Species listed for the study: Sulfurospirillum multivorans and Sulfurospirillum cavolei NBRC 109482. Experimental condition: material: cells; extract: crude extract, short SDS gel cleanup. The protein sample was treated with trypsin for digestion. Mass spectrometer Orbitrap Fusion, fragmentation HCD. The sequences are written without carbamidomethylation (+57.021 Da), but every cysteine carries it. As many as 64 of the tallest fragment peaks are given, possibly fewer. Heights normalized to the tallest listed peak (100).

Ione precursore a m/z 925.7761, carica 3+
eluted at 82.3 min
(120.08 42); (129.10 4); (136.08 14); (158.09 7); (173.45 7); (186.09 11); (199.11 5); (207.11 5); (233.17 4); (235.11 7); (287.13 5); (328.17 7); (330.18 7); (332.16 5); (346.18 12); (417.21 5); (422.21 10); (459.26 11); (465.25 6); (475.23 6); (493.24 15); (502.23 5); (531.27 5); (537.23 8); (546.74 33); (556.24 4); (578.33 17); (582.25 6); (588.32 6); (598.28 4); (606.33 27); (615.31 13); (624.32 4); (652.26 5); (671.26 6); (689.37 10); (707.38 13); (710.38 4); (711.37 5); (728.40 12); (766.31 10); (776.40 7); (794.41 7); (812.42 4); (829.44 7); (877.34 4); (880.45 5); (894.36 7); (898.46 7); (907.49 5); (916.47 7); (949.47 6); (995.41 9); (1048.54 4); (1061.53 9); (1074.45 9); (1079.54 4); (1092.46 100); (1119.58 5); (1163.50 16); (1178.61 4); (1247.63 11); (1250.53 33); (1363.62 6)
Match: NATSQLLTSYVSFISAPTQNDDGSMK
Probability: 0.99
Error: -0.2 ppm
Matched intensity: 69%
Bond coverage: 19 of 25
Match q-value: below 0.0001
Protein: Oxidoreductase, YkgE/YkgF-like (SMUL_1318, A0AA86ALB8)
Location: 253-278
Taxon: Sulfurospirillum multivorans
Neutral mass: 2774.306 Da
Order taken from the database: N1-A2, S4-Q5, S12-F13, G23-K26
Assigned peaks:
  120.08 immonium F
  129.10 y1-H2O
  136.08 immonium Y
  158.09 a2
  186.09 b2
  199.11 int. PT
  207.11 int. SF-CO
  235.11 int. SF
  287.13 b3
  422.21 y4
  502.23 b5
  537.23 y5
  546.74 y10++
  556.24 int. PTQND
  582.25 y11++
  598.28 b6-NH3
  615.31 b6
  652.26 y6
  671.26 int. PTQNDD
  710.38 b7-H2O
  711.37 b7-NH3
  728.40 b7
  766.31 y7
  812.42 b8-NH3
  829.44 b8
  877.34 y8-NH3
  894.36 y8
  898.46 b9-H2O
  916.47 b9
  995.41 y9
  1061.53 b10-H2O
  1074.45 y10-H2O
  1079.54 b10
  1092.46 y10
  1163.50 y11
  1178.61 b11
  1247.63 b12-H2O
  1250.53 y12
  1363.62 y13